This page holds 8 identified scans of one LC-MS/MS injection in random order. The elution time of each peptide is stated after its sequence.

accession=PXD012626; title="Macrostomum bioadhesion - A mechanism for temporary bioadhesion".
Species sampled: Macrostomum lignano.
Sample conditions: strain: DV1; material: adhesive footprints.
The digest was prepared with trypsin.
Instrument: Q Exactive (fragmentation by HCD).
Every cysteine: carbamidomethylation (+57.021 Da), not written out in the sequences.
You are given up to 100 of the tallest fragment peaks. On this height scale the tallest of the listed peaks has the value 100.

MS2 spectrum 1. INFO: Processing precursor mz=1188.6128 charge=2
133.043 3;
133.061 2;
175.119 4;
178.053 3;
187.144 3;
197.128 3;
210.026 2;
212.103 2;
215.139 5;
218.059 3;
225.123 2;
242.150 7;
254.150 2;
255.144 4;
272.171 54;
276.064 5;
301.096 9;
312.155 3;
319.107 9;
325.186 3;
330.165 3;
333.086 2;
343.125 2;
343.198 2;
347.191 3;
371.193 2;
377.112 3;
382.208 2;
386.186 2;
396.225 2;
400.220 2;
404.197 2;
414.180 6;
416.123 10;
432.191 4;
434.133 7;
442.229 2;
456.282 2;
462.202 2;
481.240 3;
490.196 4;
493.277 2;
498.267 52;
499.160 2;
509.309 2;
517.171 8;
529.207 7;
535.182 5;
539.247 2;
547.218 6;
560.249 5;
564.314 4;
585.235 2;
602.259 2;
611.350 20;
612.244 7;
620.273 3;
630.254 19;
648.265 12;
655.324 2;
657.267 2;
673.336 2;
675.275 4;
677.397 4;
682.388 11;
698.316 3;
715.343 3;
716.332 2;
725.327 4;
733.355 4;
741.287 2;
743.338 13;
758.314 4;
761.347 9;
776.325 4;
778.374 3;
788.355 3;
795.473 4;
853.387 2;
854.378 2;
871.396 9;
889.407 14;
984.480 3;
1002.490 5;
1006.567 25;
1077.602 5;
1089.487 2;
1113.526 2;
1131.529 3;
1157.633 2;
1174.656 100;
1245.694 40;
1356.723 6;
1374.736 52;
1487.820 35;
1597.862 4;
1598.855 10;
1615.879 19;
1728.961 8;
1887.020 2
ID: LTDCGTLQIEAPAPNLALPEPR
How sure: 0.99
Alternative assignments: n/a
Peak annotations: 1174.66 y11 | 272.17 y2 | 498.27 y4 | 1374.74 y13 | 1245.69 y12 | 1487.82 y14 | 1006.57 y9 | 611.35 y5 | 630.25 b6-H2O | 1615.88 y15 | 889.41 b8 | 743.34 b7-H2O | 648.27 b6 | 682.39 y6 | 1598.86 y15-NH3 | 301.10 CGT-H2O internal | 319.11 CGT internal | 871.40 b8-H2O | 761.35 b7 | 1728.96 y16 | 242.15 LQ internal | 434.13 TDCG internal | 529.21 b5-H2O | 547.22 b5 | 1356.72 y13-H2O | 276.06 DC internal | 215.14 b2 | 1077.60 y10 | 1002.49 b9 | 255.14 y2-NH3 | 432.19 CGTL internal | 175.12 y1 | 795.47 y7 | 490.20 b4 | 733.36 a7 | 564.31 PAPNLA internal | 1597.86 y15-H2O | 330.17 b3 | 481.24 y4-NH3 | 984.48 b9-H2O | 197.13 b2-H2O | 133.04 imm(C(cam)) | 187.14 a2 | 620.27 a6 | 377.11 TDC internal | 1131.53 b10 | 312.16 b3-H2O | 218.06 CG internal | 325.19 PNL internal | 333.09 DCG internal | 509.31 PNLAL internal | 493.28 PAPNL internal | 1157.63 y11-NH3 | 343.20 TLQ internal | 371.19 QIE internal | 456.28 TLQI internal | 212.10 PN internal | 462.20 a4 | 1113.53 b10-H2O | 442.23 QIEA internal | 1887.02 y18 | 400.22 GTLQ internal | 396.23 APNL internal
tR = 40.6 min

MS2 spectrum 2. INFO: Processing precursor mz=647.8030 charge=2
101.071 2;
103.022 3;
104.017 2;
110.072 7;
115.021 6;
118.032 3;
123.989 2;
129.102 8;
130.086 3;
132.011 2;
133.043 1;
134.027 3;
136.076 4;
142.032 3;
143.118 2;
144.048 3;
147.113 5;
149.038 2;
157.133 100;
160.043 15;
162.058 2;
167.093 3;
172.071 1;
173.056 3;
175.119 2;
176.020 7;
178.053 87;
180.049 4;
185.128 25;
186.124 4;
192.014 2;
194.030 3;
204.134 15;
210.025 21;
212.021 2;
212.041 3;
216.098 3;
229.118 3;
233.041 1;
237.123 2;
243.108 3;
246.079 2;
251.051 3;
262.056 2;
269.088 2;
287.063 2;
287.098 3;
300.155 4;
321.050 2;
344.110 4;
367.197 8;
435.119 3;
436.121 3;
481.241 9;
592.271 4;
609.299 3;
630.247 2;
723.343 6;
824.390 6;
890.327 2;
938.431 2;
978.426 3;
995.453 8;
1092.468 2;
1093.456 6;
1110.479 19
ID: AIDGNTNQNYGK
How sure: 0.99
Alternative assignments: n/a
Peak annotations: 157.13 a2 | 185.13 b2 | 1110.48 y10 | 204.13 y2 | 481.24 y4 | 129.10 y1-H2O | 995.45 y9 | 367.20 y3 | 1093.46 y10-NH3 | 824.39 y7 | 723.34 y6 | 147.11 y1 | 136.08 imm(Y) | 300.16 b3 | 592.27 y5-NH3 | 186.12 y2-H2O | 978.43 y9-NH3 | 229.12 ID internal | 243.11 NQ internal | 287.10 DGN internal | 609.30 y5 | 173.06 DG internal | 130.09 y1-NH3 | 216.10 NT internal | 938.43 y8 | 101.07 imm(Q) | 1092.47 y10-H2O | 172.07 GN internal
tR = 19.1 min

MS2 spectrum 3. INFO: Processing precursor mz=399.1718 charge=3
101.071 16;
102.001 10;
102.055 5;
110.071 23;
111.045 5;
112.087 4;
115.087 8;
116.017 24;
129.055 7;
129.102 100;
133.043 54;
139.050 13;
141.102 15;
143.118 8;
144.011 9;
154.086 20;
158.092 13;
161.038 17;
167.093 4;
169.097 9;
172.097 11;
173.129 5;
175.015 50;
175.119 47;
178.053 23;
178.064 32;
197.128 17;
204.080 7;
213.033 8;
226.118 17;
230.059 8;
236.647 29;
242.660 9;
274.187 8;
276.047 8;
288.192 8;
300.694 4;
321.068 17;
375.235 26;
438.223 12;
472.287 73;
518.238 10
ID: CCCDKPTVR
How sure: 0.99
Alternative assignments: n/a
Peak annotations: 472.29 y4 | 133.04 a1 | 175.12 y1 | 236.65 y4^2+ | 375.24 y3 | 321.07 b2 | 158.09 y1-NH3 | 438.22 y7^2+ | 518.24 y8^2+ | 274.19 y2 | 112.09 imm(R-NH3) | 300.69 y5^2+
tR = 14.9 min

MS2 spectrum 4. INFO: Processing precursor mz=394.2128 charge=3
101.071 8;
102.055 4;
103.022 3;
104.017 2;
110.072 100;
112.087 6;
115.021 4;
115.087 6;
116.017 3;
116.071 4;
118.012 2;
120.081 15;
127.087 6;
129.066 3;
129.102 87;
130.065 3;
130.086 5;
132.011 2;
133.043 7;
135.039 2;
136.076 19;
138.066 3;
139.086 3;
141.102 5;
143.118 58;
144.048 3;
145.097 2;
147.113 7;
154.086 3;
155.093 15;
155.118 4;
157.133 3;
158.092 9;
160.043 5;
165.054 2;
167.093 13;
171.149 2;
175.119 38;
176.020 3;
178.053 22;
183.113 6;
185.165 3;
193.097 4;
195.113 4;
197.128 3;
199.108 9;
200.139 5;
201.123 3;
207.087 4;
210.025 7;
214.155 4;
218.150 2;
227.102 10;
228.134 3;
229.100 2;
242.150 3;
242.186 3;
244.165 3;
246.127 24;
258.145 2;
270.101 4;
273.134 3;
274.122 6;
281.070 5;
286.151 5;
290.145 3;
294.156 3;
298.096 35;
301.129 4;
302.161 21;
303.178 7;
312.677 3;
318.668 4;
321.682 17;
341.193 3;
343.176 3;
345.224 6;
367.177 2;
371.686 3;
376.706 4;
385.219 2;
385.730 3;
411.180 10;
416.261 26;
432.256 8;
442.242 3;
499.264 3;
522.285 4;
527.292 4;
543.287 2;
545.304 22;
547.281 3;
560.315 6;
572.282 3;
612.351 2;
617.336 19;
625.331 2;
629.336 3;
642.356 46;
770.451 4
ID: HCLKPELQR
How sure: 0.99
Alternative assignments: n/a
Peak annotations: 110.07 imm(H) | 642.36 y5 | 175.12 y1 | 298.10 b2 | 416.26 y3 | 545.30 y4 | 321.68 y5^2+ | 411.18 b3 | 158.09 y1-NH3 | 101.07 imm(Q) | 303.18 y2 | 133.04 imm(C(cam)) | 112.09 imm(R-NH3) | 286.15 y2-NH3 | 527.29 y4-H2O | 770.45 y6 | 270.10 a2 | 318.67 b5^2+ | 522.29 y8^2+ | 102.06 imm(E) | 385.73 y6^2+ | 312.68 y5-H2O^2+ | 625.33 y5-NH3
tR = 19.5 min

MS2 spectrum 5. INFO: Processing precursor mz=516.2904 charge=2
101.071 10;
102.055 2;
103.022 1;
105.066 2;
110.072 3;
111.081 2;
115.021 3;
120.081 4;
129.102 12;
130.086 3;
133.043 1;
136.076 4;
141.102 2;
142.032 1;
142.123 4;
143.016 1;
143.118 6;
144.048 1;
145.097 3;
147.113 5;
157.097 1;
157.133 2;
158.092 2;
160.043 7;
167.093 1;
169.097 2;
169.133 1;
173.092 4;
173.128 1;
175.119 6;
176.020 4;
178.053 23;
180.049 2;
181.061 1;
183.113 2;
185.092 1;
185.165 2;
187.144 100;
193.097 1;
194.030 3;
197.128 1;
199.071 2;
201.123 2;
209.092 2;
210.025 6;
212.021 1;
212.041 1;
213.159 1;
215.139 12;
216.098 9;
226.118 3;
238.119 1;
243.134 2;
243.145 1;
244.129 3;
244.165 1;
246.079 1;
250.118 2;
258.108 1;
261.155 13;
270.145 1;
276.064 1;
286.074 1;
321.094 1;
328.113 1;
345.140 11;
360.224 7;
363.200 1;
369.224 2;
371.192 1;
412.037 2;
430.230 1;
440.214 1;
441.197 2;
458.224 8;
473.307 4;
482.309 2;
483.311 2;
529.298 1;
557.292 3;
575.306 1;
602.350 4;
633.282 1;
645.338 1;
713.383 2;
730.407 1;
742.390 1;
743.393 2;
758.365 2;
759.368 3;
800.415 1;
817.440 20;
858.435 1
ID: TISQELVNK
How sure: 0.99
Alternative assignments: n/a
Peak annotations: 187.14 a2 | 817.44 y7 | 261.16 y2 | 129.10 y1-H2O | 215.14 b2 | 345.14 SQE internal | 101.07 imm(Q) | 216.10 SQ internal | 458.22 ISQE internal | 360.22 y3 | 147.11 y1 | 602.35 y5 | 473.31 y4 | 130.09 y1-NH3 | 244.13 y2-NH3 | 243.13 EL internal | 183.11 IS-H2O internal | 102.06 imm(E) | 713.38 y6-NH3 | 185.17 LV-CO internal | 201.12 IS internal | 430.23 b4 | 371.19 QEL internal | 730.41 y6 | 173.13 IS-CO internal | 213.16 LV internal | 243.15 y2-H2O | 800.42 y7-NH3 | 197.13 b2-H2O | 258.11 QE internal
tR = 25.8 min

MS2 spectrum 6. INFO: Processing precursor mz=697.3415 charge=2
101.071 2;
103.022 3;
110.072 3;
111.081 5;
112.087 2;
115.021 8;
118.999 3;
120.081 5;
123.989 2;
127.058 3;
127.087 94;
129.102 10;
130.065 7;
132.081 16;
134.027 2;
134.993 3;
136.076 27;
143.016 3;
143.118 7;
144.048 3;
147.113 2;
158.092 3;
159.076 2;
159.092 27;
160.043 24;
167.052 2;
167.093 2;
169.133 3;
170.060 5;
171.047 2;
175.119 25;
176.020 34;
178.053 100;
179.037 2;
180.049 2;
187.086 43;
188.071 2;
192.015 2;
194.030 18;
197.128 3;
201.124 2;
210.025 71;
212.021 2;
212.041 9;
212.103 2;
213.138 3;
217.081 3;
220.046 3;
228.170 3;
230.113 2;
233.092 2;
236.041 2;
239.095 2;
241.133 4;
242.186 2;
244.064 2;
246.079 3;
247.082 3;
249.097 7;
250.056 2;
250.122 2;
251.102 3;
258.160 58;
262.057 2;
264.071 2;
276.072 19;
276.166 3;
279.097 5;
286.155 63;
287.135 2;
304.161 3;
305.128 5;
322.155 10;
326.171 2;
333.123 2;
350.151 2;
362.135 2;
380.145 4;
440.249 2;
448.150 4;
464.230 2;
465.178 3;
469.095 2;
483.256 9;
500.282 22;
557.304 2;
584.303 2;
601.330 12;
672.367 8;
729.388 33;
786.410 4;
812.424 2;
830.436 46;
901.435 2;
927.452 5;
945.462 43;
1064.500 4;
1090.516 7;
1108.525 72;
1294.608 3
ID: VWYDTGATPVER
How sure: 0.99
Alternative assignments: n/a
Peak annotations: 1108.53 y10 | 286.16 b2 | 258.16 a2 | 830.44 y8 | 945.46 y9 | 729.39 y7 | 159.09 imm(W) | 136.08 imm(Y) | 175.12 y1 | 500.28 y4 | 601.33 y5 | 322.16 WY-CO internal | 483.26 y4-NH3 | 672.37 y6 | 1090.52 b10 | 279.10 YD internal | 927.45 y9-H2O | 380.15 YDT internal | 158.09 y1-NH3 | 1294.61 y11 | 465.18 WYD internal | 197.13 PV internal | 169.13 PV-CO internal | 251.10 YD-CO internal | 217.08 DT internal | 304.16 y2 | 230.11 TGA internal | 287.14 y2-NH3 | 350.15 WY internal | 812.42 y8-H2O | 326.17 PVE internal | 464.23 y9-H2O^2+ | 584.30 y5-NH3 | 362.14 YDT-H2O internal | 112.09 imm(R-NH3) | 159.08 TG internal | 212.10 TGA-H2O internal
tR = 31.9 min

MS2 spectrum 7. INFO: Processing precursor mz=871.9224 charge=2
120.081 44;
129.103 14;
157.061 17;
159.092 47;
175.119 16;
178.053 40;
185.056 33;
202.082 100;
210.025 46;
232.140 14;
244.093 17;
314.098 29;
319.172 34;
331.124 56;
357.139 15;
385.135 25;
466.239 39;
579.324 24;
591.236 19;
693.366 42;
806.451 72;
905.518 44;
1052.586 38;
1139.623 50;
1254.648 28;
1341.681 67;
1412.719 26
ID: SNEASDSFVLNLFSGR
How sure: 0.99
Alternative assignments: n/a
Peak annotations: 202.08 b2 | 806.45 y7 | 1341.68 y12 | 331.12 b3 | 1139.62 y10 | 120.08 imm(F) | 905.52 y8 | 693.37 y6 | 466.24 y4 | 1052.59 y9 | 319.17 y3 | 185.06 b2-NH3 | 314.10 b3-NH3 | 1254.65 y11 | 1412.72 y13 | 385.14 b4-NH3 | 579.32 y5 | 244.09 NE internal | 175.12 y1 | 232.14 y2
tR = 47.6 min

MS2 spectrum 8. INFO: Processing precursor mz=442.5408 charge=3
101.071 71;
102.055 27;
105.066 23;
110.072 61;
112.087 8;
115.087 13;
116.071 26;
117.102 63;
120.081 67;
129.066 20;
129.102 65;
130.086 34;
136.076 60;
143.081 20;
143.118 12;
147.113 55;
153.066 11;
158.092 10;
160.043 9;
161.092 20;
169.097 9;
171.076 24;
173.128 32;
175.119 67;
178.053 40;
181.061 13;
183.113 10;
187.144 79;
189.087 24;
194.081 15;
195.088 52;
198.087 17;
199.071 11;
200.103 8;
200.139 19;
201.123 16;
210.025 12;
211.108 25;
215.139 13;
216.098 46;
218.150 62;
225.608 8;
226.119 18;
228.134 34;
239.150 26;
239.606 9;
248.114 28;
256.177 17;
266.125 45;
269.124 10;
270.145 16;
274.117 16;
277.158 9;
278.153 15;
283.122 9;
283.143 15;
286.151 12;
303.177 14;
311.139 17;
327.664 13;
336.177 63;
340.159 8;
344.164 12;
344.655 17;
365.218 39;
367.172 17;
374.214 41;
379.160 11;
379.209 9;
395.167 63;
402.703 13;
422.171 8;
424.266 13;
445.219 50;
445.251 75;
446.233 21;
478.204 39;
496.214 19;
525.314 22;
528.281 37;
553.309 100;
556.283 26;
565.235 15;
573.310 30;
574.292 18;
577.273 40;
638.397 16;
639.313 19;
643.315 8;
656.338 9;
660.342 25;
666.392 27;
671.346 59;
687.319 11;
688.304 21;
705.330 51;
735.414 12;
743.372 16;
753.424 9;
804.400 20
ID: HGAETSSQYFAK
How sure: 0.99
Alternative assignments: n/a
Peak annotations: 101.07 imm(Q) | 120.08 imm(F) | 129.10 y1-H2O | 395.17 b4 | 218.15 y2 | 110.07 imm(H) | 136.08 imm(Y) | 147.11 y1 | 195.09 b2 | 266.13 b3 | 478.20 b5-H2O | 365.22 y3 | 528.28 y4 | 130.09 y1-NH3 | 248.11 b3-H2O | 102.06 imm(E) | 639.31 y5-NH3 | 496.21 b5 | 200.14 y2-H2O | 367.17 a4 | 198.09 b4^2+ | 201.12 y2-NH3 | 743.37 y6 | 565.24 b6-H2O | 379.16 SQY internal | 183.11 y3^2+ | 656.34 y5 | 239.61 b5-H2O^2+ | 283.12 b6-H2O^2+
tR = 21.9 min